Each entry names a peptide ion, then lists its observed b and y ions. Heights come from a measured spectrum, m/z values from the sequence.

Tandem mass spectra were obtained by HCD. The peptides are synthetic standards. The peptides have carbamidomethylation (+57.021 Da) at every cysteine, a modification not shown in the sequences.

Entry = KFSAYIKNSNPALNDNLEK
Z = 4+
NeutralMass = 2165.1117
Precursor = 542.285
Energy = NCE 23
M/Z|INTENSITY|label
147.113|2.0|y(1)
366.680|2.0|y(6)^2
385.205|7.0|b(10)^3
417.556|9.0|b(11)^3
423.222|6.0|y(7)^2
441.235|9.0|b(12)^3
503.282|2.0|y(4)
507.267|8.0|y(9)^2
520.282|4.0|b(9)^2
577.304|100.0|b(10)^2
578.300|14.0|y(15)^3
597.303|2.0|b(5)
618.309|4.0|y(5)
661.349|23.0|b(12)^2
710.387|3.0|b(6)
717.891|2.0|b(13)^2
732.352|23.0|y(6)
845.436|29.0|y(7)

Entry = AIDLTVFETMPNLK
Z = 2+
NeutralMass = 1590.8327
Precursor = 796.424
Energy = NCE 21
M/Z|INTENSITY|label
147.113|14.8|y(1)
185.128|11.1|b(2)
300.155|25.9|b(3)
413.239|11.1|b(4)
471.293|66.7|y(4)
514.287|22.2|b(5)
602.333|18.5|y(5)
613.356|18.5|b(6)
703.381|25.9|y(6)
760.424|7.4|b(7)
832.423|33.3|y(7)
889.467|7.4|b(8)
979.492|100.0|y(8)
990.514|7.4|b(9)
1078.560|44.4|y(9)
1121.555|7.4|b(10)
1179.608|37.0|y(10)
1292.692|7.4|y(11)
1407.719|14.8|y(12)
1445.734|3.7|b(13)

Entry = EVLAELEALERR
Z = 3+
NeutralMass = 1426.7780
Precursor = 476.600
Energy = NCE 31
M/Z|INTENSITY|label
166.114|1.0|y(2)^2
175.119|6.0|y(1)
229.118|6.0|b(2)
322.696|7.0|y(5)^2
331.220|9.0|y(2)
387.217|5.0|y(6)^2
443.759|27.0|y(7)^2
508.280|47.0|y(8)^2
543.799|100.0|y(9)^2
573.347|1.0|y(4)
600.341|74.0|y(10)^2
644.384|2.0|y(5)
649.875|3.0|y(11)^2
773.426|2.0|y(6)

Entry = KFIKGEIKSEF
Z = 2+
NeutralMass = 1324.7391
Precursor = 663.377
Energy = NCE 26
M/Z|INTENSITY|label
166.086|7.0|y(1)
276.171|4.0|b(2)
295.129|1.0|y(2)
382.161|4.0|y(3)
389.255|9.0|b(3)
469.253|2.0|y(8)^2
472.800|6.0|b(8)^2
510.256|7.0|y(4)
516.316|6.0|b(9)^2
517.350|8.0|b(4)
525.795|3.0|y(9)^2
580.837|100.0|b(10)^2
599.329|20.0|y(10)^2
623.340|4.0|y(5)
703.414|4.0|b(6)
809.404|12.0|y(7)
816.498|7.0|b(7)
937.499|9.0|y(8)
944.593|8.0|b(8)
1050.583|7.0|y(9)
1197.651|6.0|y(10)